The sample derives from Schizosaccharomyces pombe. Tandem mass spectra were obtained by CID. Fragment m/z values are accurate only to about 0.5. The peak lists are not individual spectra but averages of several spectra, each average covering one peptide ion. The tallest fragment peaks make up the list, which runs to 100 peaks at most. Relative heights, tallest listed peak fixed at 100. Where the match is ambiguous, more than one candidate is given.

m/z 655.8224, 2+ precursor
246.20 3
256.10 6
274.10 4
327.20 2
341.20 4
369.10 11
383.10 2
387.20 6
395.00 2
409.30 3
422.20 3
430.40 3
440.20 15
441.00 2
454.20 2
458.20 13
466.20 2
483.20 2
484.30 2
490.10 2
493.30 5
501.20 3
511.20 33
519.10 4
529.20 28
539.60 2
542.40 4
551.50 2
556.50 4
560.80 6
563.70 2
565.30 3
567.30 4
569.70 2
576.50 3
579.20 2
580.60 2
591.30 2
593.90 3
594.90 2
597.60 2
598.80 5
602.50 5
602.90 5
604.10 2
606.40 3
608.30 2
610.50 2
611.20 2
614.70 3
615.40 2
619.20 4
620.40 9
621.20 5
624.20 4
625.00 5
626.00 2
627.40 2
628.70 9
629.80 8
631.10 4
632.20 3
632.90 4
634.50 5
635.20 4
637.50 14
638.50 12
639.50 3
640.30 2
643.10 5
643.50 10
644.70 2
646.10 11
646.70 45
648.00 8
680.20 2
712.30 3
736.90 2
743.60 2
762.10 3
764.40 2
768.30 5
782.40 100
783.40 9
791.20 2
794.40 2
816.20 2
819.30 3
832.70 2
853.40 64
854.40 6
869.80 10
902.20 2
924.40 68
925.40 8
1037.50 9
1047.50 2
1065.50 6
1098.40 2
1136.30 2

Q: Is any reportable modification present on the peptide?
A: No modification to report.

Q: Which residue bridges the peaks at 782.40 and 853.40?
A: With a residue mass of 71.04, alanine (A) matches the gap of 71.00.

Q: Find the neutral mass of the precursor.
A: Computed: 1309.630 Da. Method: (m/z − 1.00728) × 2.

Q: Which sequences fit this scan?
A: DGTIAAPEFYAR
How sure: 99%

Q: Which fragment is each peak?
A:
m/z 409.30: y3+
m/z 782.40: y6+
m/z 853.40: y7+
m/z 924.40: y8+
m/z 1037.50: y9+
m/z 274.10: b3+
m/z 387.20: b4+
m/z 458.20: b5+
m/z 529.20: b6+
m/z 1065.50: b10+
m/z 764.40: y6-H2O+
m/z 256.10: b3-H2O+
m/z 369.10: b4-H2O+
m/z 440.20: b5-H2O+
m/z 511.20: b6-H2O+
m/z 608.30: b7-H2O+
m/z 1047.50: b10-H2O+
m/z 501.20: a6+
m/z 646.70: prec-H2O++
m/z 783.40: y6+ isotope
m/z 854.40: y7+ isotope
m/z 925.40: y8+ isotope

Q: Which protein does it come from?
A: Putative oxidoreductase C1F5.03c (SPAC1F5.03c, Q10058), residues 252 to 263.

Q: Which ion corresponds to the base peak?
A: m/z 782.40: y6+, the last 6 residues (PEFYAR), charge 1+.